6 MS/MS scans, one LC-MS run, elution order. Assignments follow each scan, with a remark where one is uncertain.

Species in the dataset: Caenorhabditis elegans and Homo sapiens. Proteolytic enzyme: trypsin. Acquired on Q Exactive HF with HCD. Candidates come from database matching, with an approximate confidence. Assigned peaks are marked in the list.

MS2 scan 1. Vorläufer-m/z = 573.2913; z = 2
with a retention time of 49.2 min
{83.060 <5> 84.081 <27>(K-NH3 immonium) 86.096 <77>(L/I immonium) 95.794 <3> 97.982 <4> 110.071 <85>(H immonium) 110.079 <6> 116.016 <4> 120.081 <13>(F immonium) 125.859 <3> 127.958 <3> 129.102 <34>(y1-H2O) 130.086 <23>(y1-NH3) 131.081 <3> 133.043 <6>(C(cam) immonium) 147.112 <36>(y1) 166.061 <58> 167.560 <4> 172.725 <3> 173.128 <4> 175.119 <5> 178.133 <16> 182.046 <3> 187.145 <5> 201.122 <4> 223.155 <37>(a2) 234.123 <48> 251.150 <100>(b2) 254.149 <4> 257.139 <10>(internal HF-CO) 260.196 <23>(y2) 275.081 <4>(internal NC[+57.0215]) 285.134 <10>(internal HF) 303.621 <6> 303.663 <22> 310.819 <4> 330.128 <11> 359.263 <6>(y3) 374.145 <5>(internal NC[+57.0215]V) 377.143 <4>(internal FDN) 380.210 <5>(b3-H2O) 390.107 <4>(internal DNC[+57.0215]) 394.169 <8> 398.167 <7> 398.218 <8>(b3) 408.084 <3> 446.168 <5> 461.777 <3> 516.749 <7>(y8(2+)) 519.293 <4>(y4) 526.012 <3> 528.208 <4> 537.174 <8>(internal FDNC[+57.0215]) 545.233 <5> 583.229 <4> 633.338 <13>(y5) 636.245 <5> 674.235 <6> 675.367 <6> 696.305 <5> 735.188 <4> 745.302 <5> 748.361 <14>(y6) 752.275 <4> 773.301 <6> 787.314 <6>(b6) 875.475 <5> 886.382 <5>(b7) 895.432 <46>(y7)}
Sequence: LHFDNC[+57.0215]VLK
Posterior probability: 99%

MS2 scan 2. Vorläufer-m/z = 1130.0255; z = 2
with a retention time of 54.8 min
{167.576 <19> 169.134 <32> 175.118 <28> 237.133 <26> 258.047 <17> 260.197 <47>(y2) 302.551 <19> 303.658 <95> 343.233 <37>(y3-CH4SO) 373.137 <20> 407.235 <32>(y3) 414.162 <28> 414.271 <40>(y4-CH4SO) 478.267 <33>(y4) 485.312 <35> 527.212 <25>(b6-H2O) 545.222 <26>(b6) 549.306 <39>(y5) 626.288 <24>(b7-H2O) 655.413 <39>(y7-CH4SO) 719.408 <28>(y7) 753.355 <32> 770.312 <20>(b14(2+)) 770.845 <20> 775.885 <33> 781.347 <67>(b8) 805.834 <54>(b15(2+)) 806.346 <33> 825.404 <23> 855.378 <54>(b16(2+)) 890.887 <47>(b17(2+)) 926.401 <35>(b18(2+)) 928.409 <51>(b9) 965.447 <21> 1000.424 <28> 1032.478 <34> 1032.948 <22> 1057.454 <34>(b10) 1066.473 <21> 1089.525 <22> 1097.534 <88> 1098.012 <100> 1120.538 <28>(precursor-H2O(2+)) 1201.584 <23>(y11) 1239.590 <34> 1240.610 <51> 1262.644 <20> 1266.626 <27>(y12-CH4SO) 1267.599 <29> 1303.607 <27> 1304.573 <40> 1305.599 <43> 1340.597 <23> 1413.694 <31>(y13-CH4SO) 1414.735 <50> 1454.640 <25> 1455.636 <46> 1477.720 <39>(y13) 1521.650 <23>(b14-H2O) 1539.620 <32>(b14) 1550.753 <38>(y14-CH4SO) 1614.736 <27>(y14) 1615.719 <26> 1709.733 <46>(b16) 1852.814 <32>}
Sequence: ATGEADVHFETHEDAVAAM[+15.9949]LK selected as M+1
Posterior probability: 99%

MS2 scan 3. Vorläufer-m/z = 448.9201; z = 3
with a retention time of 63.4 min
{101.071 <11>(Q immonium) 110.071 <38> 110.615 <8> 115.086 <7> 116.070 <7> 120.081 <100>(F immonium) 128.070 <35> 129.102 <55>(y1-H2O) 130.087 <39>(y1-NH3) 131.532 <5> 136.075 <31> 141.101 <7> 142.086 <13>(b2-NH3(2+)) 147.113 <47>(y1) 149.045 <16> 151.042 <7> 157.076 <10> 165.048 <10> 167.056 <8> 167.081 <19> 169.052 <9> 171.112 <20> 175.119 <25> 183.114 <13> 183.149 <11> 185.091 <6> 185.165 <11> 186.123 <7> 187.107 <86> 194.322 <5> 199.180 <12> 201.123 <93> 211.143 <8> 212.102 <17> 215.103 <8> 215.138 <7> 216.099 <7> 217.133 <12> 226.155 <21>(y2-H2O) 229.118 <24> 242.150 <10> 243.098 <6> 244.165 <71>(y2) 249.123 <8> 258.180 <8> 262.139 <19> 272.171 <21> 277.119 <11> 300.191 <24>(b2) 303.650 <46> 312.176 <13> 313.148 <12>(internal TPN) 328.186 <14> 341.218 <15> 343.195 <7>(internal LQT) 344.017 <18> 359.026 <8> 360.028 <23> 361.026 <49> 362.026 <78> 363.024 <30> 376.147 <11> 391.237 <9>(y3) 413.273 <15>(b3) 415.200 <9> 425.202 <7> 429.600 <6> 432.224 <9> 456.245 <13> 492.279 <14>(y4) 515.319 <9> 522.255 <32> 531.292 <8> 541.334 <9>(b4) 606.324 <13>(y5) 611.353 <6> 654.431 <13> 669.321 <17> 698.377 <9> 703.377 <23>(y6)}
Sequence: IK[+58.0055]LQTPNTFPK
Posterior probability: 75%

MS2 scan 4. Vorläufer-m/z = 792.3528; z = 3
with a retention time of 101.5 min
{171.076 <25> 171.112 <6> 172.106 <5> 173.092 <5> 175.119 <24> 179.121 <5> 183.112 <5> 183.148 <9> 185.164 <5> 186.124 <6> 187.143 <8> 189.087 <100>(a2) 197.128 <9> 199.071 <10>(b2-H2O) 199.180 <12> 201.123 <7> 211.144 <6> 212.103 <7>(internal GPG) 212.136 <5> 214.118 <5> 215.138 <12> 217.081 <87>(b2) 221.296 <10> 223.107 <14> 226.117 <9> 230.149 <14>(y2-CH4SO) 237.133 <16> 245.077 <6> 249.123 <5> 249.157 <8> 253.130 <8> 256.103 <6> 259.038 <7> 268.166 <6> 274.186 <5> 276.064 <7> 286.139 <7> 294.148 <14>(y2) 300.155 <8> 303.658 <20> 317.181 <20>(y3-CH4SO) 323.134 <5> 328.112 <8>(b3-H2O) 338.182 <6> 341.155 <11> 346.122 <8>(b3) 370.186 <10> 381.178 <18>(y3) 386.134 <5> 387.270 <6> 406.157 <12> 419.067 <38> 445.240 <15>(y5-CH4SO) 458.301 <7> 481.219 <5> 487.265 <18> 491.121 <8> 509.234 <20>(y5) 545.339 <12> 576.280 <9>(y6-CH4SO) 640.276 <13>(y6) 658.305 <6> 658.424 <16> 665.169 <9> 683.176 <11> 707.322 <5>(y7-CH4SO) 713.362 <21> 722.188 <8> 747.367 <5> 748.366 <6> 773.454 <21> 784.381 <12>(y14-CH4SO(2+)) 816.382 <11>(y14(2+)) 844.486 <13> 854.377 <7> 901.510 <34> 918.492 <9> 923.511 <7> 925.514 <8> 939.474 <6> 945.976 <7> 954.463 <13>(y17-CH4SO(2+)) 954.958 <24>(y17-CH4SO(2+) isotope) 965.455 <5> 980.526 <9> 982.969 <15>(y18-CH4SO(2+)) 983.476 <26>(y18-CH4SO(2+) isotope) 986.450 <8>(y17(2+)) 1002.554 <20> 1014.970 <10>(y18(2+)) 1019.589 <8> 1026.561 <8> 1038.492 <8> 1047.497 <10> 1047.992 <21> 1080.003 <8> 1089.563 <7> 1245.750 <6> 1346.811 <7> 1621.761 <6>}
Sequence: SEEGPGWTILRDDFMMGASM[+15.9949]K selected as M+1
Posterior probability: 90%

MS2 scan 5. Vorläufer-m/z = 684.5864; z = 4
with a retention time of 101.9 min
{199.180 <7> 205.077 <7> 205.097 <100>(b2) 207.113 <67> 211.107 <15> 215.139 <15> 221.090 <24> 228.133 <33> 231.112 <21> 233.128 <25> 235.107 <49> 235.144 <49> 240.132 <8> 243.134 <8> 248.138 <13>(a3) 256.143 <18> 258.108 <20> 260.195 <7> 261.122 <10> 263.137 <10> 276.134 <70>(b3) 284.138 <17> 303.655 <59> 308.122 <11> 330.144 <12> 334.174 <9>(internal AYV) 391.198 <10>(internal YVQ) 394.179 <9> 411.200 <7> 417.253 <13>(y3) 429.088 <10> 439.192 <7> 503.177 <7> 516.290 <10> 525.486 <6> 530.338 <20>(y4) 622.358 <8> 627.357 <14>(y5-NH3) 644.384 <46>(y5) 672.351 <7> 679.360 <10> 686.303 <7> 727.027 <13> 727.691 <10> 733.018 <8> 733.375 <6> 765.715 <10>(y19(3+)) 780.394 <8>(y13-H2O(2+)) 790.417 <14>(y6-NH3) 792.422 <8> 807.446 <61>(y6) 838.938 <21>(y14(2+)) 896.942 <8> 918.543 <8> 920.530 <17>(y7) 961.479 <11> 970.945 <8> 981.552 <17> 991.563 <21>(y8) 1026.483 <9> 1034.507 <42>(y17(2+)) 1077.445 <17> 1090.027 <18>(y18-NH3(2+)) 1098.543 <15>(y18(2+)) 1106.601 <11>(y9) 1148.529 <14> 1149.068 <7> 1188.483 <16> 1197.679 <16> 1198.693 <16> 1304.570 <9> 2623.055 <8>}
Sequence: GFAYVQFEDVRDAEDALYNLNRK selected as M+2
Posterior probability: 99%

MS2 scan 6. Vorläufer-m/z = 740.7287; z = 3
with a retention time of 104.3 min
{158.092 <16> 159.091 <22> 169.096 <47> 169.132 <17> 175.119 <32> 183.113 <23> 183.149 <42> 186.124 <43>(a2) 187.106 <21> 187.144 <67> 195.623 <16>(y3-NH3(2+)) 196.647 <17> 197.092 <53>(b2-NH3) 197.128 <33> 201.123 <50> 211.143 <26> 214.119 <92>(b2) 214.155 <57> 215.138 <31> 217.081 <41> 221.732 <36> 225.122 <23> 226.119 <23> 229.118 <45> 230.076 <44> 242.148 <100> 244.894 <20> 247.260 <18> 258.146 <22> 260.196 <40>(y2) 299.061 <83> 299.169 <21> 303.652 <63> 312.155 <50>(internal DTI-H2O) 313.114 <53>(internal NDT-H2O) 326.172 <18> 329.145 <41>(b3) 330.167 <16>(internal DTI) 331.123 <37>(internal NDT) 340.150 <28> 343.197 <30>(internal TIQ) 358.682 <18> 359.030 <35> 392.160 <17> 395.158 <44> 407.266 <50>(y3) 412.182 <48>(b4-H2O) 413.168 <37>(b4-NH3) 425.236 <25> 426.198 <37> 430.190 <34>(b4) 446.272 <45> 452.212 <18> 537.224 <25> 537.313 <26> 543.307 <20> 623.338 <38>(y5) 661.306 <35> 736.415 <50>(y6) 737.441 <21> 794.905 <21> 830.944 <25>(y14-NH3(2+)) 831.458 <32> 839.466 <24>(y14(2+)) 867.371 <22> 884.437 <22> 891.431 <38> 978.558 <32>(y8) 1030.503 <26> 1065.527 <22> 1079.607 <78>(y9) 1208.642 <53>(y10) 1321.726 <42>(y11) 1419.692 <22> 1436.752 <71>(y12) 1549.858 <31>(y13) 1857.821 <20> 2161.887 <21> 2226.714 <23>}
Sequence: VNDTIQIDLETGK[+57.0215]ITDFIK
Posterior probability: 75%